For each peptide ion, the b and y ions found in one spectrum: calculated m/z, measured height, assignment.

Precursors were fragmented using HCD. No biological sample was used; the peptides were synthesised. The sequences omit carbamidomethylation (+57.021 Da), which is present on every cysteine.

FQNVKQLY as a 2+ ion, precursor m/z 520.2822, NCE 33
182.08 = 100.0 = y1
276.13 = 55.0 = b2
295.17 = 18.0 = y2
373.20 = 8.0 = b6^2+
390.18 = 26.0 = b3
423.22 = 6.0 = y3
489.25 = 16.0 = b4
551.32 = 29.0 = y4
617.34 = 8.0 = b5
650.39 = 10.0 = y5
745.40 = 31.0 = b6
764.43 = 22.0 = y6
858.48 = 14.0 = b7

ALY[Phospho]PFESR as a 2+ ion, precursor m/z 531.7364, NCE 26
175.12 = 1.0 = y1
185.13 = 25.0 = b2
262.15 = 9.0 = y2
318.16 = 4.0 = y5^2+
391.19 = 3.0 = y3
428.16 = 56.0 = b3
439.68 = 15.0 = y6^2+
496.22 = 17.0 = y7^2+
538.26 = 4.0 = y4
635.31 = 100.0 = y5
801.32 = 2.0 = b6
878.34 = 48.0 = y6

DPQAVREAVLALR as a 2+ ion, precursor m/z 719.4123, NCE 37
175.12 = 1.0 = y1
341.15 = 1.0 = b3
549.34 = 1.0 = y10^2+
613.37 = 1.0 = y11^2+
642.43 = 2.0 = y6
661.90 = 100.0 = y12^2+
1079.58 = 1.0 = b10

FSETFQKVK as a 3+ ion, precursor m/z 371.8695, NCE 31
147.11 = 100.0 = y1
235.11 = 11.0 = b2
246.18 = 30.0 = y2
325.21 = 13.0 = y5^2+
364.15 = 2.0 = b3
374.28 = 34.0 = y3
375.73 = 25.0 = y6^2+
440.25 = 6.0 = y7^2+
465.20 = 4.0 = b4
483.77 = 26.0 = y8^2+
502.33 = 37.0 = y4
649.40 = 47.0 = y5
750.45 = 62.0 = y6
879.49 = 4.0 = y7

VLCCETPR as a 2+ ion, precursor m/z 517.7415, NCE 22
175.12 = 2.0 = y1
213.16 = 34.0 = b2
272.17 = 14.0 = y2
411.67 = 100.0 = y6^2+
468.21 = 27.0 = y7^2+
502.26 = 11.0 = y4
533.22 = 2.0 = b4
662.29 = 35.0 = y5
763.31 = 4.0 = b6
822.32 = 85.0 = y6
935.41 = 6.0 = y7

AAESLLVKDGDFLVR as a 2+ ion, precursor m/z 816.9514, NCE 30
143.08 = 14.0 = b2
175.12 = 24.0 = y1
272.12 = 19.0 = b3
274.19 = 3.0 = y2
359.16 = 19.0 = b4
387.27 = 4.0 = y3
472.24 = 31.0 = b5
475.26 = 8.0 = y8^2+
524.79 = 3.0 = y9^2+
534.34 = 41.0 = y4
581.33 = 11.0 = y10^2+
585.32 = 30.0 = b6
637.88 = 9.0 = y11^2+
681.39 = 29.0 = y12^2+
684.39 = 9.0 = b7
706.39 = 38.0 = y6
745.91 = 20.0 = y13^2+
781.43 = 4.0 = y14^2+
821.42 = 56.0 = y7
927.51 = 7.0 = b9
949.51 = 100.0 = y8
1048.58 = 78.0 = y9
1099.56 = 9.0 = b11
1161.66 = 57.0 = y10
1274.75 = 8.0 = y11
1361.78 = 8.0 = y12